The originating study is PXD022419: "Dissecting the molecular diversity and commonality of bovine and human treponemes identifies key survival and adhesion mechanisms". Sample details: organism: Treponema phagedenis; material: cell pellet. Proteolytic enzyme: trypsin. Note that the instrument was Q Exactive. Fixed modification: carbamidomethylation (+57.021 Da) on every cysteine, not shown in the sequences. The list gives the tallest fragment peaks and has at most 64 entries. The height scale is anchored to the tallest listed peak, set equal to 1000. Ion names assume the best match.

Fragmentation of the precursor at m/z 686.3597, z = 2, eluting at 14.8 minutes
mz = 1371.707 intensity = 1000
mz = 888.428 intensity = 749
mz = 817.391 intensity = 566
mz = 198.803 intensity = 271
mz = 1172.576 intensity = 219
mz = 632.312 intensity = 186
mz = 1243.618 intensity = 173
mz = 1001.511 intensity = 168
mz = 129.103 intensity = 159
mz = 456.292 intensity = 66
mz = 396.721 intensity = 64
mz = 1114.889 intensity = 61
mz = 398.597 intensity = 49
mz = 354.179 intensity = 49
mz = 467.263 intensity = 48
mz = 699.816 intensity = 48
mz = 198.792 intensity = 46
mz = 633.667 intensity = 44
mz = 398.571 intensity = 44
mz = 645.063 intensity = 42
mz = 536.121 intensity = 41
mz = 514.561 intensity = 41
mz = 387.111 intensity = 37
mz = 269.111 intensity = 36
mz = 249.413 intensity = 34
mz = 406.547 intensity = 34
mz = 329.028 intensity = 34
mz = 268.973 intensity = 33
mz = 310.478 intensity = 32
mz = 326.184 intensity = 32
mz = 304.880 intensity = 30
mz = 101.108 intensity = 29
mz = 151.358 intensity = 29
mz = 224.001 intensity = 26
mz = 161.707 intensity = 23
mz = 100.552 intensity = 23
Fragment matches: y7 632.31, y9 817.39, y10 888.43, y11 1001.51, y13 1172.58, y14 1243.62, b4-NH3 354.18, b5-NH3 467.26, a1 101.11, precursor 1371.71
Interpretation: KAGNLAGQGGNAGTR (confidence 90%)
Elemental formula: C54H94N22O20 | Monoisotopic mass: 1370.7015 Da | Matched intensity: 70% | Observed mass: 1370.705 Da | Residues the ladder does not order: G3-N4, G7-Q8, G9-R15